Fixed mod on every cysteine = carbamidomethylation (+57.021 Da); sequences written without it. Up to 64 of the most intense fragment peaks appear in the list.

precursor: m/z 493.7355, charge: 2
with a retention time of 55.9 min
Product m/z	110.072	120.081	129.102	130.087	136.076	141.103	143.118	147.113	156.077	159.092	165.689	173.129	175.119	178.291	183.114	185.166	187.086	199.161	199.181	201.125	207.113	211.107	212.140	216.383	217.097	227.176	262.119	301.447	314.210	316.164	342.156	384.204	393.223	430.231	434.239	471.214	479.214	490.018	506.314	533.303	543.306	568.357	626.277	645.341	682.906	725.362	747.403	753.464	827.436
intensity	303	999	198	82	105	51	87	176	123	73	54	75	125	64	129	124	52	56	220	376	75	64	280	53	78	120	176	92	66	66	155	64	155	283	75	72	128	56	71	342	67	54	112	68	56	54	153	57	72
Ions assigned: 110.072 imm H, 120.081 imm F, 156.077 y1, 159.092 imm W, 262.119 b2, 342.156 y2, 384.204 int(VFH), 471.214 int(FHW), 479.214 y3, 626.277 y4, 725.362 y5
Putative IDs: {"FNVFHWH": 0.80}

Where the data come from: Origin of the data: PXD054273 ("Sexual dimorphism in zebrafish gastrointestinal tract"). The sample was sourced from Danio rerio. Experimental condition: material: gastrointestinal tract. Protease used: trypsin. Fragmentation by HCD; spectra measured on Q Exactive HF.